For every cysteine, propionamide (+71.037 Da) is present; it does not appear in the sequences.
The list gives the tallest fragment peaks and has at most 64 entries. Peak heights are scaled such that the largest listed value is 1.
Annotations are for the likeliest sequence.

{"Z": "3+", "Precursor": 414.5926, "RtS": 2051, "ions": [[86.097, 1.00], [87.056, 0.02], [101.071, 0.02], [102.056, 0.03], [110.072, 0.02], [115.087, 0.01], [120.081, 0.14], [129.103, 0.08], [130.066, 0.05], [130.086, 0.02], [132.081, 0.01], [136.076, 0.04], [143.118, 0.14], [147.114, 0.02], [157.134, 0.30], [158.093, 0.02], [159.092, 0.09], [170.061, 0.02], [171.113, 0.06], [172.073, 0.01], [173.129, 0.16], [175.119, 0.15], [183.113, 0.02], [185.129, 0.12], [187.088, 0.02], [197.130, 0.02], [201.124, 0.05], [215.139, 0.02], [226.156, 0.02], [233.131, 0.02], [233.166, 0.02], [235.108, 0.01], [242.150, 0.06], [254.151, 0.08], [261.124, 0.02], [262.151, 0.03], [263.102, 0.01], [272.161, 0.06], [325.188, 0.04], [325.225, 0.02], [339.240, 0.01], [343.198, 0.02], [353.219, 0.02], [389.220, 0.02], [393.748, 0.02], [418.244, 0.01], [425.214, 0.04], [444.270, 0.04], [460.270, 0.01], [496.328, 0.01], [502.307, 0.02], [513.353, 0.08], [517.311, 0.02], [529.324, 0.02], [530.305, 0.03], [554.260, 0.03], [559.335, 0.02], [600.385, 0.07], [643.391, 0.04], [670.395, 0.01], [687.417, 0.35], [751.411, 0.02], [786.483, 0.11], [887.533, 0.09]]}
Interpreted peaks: 86.097 immonium L/I, 143.118 int. GL-CO, 157.134 a2, 158.093 y1-NH3, 171.113 int. GL, 173.129 int. TV-CO, 175.119 y1, 183.113 int. TV-H2O, 185.129 b2, 197.130 int. LT-H2O, 201.124 int. TV, 215.139 int. LT, 242.150 b3, 254.151 int. GLT-H2O, 272.161 int. GLT, 339.240 int. PLK, 343.198 int. AGLT, 353.219 y10+++, 393.748 y7++, 444.270 y8++, 496.328 y4-NH3, 513.353 y4, 529.324 y10++, 600.385 y5, 670.395 y6-NH3, 687.417 y6, 786.483 y7, 887.533 y8
Peptide: LAGLTVSSPLKR
Estimated confidence: 0.99
Next best: nothing close
Modified residues: none | Precursor error: +4.5 ppm | Bond coverage: 8 of 11 | Taxon: Homo sapiens

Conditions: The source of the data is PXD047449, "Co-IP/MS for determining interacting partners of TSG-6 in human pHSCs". This one is from Homo sapiens. Co-immunoprecipitation with an anti-His tag antibody coupled to LC-MS/MS was used to identify proteins that bind recombinant TSG-6 in human primary hepatic stellate cells. Cells were given recombinant TSG-6 or vehicle (PBS) and harvested after 1 or 2 hours. Experimental condition: material: primary hepatic stellate cells; treatment: vehicle (PBS); time: 2 h; extract: anti-His tag co-immunoprecipitation. The peptides result from digestion with trypsin. The spectra come from Orbitrap Fusion, and fragmentation was by HCD.